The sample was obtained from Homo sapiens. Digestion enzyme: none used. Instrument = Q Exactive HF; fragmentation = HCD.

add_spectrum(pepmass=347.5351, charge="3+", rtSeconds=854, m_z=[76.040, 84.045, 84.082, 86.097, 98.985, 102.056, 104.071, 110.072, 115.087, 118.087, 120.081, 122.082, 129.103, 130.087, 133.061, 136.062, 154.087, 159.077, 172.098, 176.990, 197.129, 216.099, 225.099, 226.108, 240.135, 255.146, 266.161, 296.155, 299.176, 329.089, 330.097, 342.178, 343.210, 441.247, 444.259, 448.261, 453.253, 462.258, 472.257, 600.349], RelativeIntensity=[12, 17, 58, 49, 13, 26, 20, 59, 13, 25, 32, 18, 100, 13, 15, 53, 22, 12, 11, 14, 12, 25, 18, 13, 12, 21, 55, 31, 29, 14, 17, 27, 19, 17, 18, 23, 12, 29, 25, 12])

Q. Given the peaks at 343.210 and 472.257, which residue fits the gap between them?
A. The separation is 129.047, consistent with glutamate (E) at residue mass 129.043.

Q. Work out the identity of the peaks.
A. 118.087 is y1+, 255.146 is y2+, 342.178 is y3+, 441.247 is y4+, 343.210 is b3+, 472.257 is b4+, 600.349 is b5+, 462.258 is b8++, 453.253 is b8-H2O++, 444.259 is a4+, 84.045 is imm(E-H2O), 84.082 is imm(K-NH3), 102.056 is imm(E), 110.072 is imm(H)

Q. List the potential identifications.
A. RVSEKVSHV [99%]

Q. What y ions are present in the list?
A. y1, y2, y3 and y4.